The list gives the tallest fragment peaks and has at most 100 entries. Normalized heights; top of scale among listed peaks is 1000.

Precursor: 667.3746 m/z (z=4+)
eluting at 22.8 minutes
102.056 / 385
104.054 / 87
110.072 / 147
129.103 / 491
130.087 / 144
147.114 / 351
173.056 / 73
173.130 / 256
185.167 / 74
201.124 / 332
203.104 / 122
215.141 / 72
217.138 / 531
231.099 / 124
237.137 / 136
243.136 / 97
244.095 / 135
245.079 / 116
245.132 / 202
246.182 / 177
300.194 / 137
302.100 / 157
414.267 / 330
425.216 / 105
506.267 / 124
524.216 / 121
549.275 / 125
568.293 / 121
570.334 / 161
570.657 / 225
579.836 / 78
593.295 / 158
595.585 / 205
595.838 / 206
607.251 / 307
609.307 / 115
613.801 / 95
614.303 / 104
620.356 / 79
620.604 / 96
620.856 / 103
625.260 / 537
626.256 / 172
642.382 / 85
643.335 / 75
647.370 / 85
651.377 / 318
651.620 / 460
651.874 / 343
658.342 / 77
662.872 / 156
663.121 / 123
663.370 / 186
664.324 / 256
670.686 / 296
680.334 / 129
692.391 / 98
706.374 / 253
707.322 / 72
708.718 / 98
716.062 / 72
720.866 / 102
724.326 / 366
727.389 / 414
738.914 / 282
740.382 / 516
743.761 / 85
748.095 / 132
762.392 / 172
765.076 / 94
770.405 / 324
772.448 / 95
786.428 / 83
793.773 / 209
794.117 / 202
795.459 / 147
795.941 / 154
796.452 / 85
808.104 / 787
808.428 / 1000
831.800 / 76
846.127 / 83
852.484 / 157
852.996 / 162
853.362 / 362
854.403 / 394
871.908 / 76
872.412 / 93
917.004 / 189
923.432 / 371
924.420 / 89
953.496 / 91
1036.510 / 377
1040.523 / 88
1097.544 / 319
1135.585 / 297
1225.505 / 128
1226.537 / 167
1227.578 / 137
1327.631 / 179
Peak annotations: y1 +K 147.114, y2 +V 246.182, y5 +AM(ox)E 593.295, y6 +L 706.374, y19+++ 748.095, y20+++ +H 793.773, y20++++ 595.585, y21++++ +V 620.356, b4 425.216, b13++ 738.914, b14++ +I 795.459, b15++ +N 852.484, b16++ +E 917.004, y1-H2O 129.103, y1-NH3 130.087, y6-CH4SO 642.382, y12-NH3++ 692.391, b10-H2O 1135.585, b10-H2O++ 568.293, prec-CH4SO++++ 651.377, prec-H2O++++ 662.872, prec-NH3++++ 663.121, imm. E 102.056, imm. M 104.054, imm. H 110.072, y20++++ 13C 595.838, y21++++ 13C 620.604, y21++++ 13C2 620.856, prec-NH3++++ 13C 663.370
Peptide call: STVHKDVTERLPLINEKLAM(ox)EVK
Conf.: high, 90%
Modified residues: oxidation on M20; Theoretical neutral mass: 2665.4473 Da; Precursor error: +8.2 ppm; Matched intensity: 27%; Source protein: Sporulation transcriptional regulator SpoIIID (DEACI_0347, A0A8S0X326); Position in protein: 35-57; Protein's organism: Acididesulfobacillus acetoxydans
Apparently also in the isolation window: VHDGDTVEAGDELTEGSVNPHDMLK (4+, m/z 667.06): b2 237.137, y4 506.267, b5 524.216, b6 625.260, b7 724.326, y6 740.382, y8 953.496, y9 1040.523, y10 1097.544, b12 1225.505, y12 1327.631

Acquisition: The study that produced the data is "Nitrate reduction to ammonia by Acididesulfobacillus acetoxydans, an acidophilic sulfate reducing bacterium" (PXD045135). The origin of the sample is Acididesulfobacillus acetoxydans. Sample details: strain: DSM 29876; material: cells; medium: anoxic basal medium with glycerol and yeast extract; time: mid-exponential phase; treatment: nitrate as electron acceptor (20 mM nitrate). Digestion protease: trypsin. The spectra come from Orbitrap Exploris 480, and fragmentation was by HCD.